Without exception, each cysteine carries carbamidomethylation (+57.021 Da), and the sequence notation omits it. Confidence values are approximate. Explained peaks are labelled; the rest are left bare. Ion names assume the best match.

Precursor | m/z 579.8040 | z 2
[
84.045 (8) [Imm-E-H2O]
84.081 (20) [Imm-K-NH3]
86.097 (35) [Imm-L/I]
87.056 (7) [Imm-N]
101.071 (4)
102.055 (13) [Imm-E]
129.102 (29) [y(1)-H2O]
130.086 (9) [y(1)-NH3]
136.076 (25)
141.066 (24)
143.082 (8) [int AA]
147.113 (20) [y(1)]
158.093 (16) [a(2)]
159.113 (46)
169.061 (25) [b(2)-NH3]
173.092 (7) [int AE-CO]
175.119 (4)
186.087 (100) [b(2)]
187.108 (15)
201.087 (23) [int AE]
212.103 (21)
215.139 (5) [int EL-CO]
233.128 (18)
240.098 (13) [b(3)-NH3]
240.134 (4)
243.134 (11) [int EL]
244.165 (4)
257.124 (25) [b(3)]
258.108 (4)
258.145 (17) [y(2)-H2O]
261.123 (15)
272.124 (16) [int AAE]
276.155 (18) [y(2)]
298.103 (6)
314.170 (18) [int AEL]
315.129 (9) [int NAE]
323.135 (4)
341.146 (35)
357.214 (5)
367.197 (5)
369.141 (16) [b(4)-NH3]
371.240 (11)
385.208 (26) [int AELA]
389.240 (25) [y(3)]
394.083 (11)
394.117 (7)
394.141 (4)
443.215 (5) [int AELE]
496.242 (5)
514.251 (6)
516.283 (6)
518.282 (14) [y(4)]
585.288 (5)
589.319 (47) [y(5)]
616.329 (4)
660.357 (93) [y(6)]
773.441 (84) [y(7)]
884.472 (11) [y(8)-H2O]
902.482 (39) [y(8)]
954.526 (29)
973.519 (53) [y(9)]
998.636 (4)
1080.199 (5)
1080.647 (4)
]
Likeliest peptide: ANAELAAELEK - 99%
Theoretical neutral mass: 1157.5928 Da
Share of listed intensity explained: 72%
Cleavages seen: 9 of 10
Source protein: FFD domain-containing protein (A0A5K4F8M9)
Protein positions: 327-337
Protein's organism: Schistosoma mansoni

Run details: This one is from Schistosoma mansoni. Cleaved with trypsin.